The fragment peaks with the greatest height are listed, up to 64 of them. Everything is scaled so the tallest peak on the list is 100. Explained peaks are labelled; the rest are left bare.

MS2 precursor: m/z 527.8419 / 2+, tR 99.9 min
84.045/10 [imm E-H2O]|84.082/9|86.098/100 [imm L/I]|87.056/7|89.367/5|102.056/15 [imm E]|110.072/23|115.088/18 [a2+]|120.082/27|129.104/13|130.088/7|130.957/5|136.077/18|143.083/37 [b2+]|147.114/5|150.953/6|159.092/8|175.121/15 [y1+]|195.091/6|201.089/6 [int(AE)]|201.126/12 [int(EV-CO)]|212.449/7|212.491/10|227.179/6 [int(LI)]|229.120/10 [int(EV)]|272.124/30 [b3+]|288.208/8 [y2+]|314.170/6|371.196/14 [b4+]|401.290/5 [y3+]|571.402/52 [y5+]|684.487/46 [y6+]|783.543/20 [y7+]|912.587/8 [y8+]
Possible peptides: {"AAEVLGLILR": "almost certain, 99%"}
Mods: none | Elemental formula: C48H87N13O13 | Intensity explained: 72% | Bond coverage: 7 of 9 | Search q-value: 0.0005 | Protein: DNA-dependent protein kinase catalytic subunit (PRKDC, P78527) | Protein's organism: Homo sapiens | Precursor neutral mass: 1053.669 Da | Residues whose order the peaks leave open: G6-L7

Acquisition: The specimen is from Homo sapiens. Experimental condition: strain: HK-2; material: cells. The peptides come from proteins digested with trypsin. Instrument: Q Exactive (fragmentation by HCD).